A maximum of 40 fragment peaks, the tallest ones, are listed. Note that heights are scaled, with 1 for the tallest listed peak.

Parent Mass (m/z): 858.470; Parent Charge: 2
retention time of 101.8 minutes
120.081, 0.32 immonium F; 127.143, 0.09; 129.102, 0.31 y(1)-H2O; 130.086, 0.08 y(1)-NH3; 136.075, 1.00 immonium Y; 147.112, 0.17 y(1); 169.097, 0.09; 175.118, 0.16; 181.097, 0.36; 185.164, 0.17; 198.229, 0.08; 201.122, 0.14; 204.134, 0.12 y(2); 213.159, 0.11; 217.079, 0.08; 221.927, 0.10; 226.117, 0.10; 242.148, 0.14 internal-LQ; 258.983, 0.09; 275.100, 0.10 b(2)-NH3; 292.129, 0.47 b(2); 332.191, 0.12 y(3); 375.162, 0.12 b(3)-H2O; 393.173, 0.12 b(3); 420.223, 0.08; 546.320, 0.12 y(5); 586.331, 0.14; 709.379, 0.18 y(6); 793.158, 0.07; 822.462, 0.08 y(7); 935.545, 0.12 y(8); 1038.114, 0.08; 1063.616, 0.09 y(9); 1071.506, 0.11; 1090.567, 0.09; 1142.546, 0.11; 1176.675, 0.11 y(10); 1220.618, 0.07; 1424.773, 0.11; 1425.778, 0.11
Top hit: YQTFLQLLYTLQGK (prob. 0.99)
Mods: none; Elemental formula: C82H126N18O22; Calculated mass: 1714.9294 Da; Backbone bonds with an ion: 11 of 13; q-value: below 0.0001; From protein: Outer kinetochore KNL1 complex subunit ZWINT (ZWINT, O95229); Protein positions: 209-222; Residues the ladder does not order: Y1-Q2, T10-L11

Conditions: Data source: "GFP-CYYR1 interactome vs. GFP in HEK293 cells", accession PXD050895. Derived from Homo sapiens. Experimental condition: strain: HEK293; material: cell lysate; extract: GFP-Trap affinity pull-down. Digested with trypsin. The peptide ions were fragmented by HCD; the mass spectrometer was Q Exactive HF-X.